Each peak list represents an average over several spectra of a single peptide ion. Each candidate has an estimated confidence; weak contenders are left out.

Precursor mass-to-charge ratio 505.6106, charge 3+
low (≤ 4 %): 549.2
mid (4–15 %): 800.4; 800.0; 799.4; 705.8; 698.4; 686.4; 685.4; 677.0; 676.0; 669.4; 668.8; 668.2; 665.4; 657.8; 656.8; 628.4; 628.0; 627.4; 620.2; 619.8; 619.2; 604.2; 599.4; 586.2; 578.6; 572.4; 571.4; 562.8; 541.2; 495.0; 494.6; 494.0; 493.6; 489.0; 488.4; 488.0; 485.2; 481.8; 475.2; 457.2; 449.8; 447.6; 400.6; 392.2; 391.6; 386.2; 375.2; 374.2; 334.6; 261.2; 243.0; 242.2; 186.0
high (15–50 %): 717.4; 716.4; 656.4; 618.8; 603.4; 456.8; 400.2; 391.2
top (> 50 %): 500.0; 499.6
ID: NADVAQSLLQTLNK (99%)
Modifications: none | Backbone bonds with an ion: 7 of 13 | Taxon: Danio rerio
Marked peaks: [(186.0, "b2"), (261.2, "y2"), (374.2, "y3"), (391.2, "b8-H2O²⁺"), (400.2, "b4"), (456.8, "b9²⁺"), (475.2, "y4"), (500.0, "p-H2O³⁺"), (603.4, "y5"), (618.8, "b12-H2O²⁺"), (628.0, "b12²⁺"), (656.4, "y12-H2O²⁺"), (665.4, "y12²⁺"), (698.4, "y6-H2O"), (716.4, "y6"), (717.4, "y6 M+1"), (799.4, "b8")]

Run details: The sample derives from Danio rerio. Peptides were fragmented with CID. Low-resolution MS/MS; allow 0.5 m/z on fragment masses.